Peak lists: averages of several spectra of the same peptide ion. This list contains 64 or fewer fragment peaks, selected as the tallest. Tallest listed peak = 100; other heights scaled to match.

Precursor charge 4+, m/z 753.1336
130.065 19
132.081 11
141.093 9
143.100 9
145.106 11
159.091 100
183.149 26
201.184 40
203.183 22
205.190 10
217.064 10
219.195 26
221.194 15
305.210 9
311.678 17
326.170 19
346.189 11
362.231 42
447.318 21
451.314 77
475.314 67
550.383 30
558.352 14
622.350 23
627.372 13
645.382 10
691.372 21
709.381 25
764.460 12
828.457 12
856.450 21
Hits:
- [iTRAQ8plex]-GLM[Oxidation]SFPLDGNNSTDFIEDWVK[iTRAQ8plex] - 0.90
Modifications: an iTRAQ 8-plex tag on the N-terminus, oxidation on M3 and an iTRAQ 8-plex tag on K21 | Theoretical neutral mass: 3008.5051 Da | Cleavages seen: 7 of 20 | Stretches of unproven order: P6-W19
Peaks accounted for: y1+ +K[iTRAQ8plex] at 451.314, y2+ +V at 550.383, b1+ +[iTRAQ8plex]-G at 362.231, b2+ +L at 475.314, b3+ +M[Oxidation] at 622.350, b4+ +S at 709.381, b5+ +F at 856.450, b3-CH4SO+ at 558.352, b4-CH4SO+ at 645.382, b4-H2O+ at 691.372, a2+ at 447.318, a5+ at 828.457, internal-PLD at 326.170, imm W at 159.091, tag ion at 305.210

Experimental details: Sample: Arabidopsis thaliana. Fragmentation was carried out by HCD.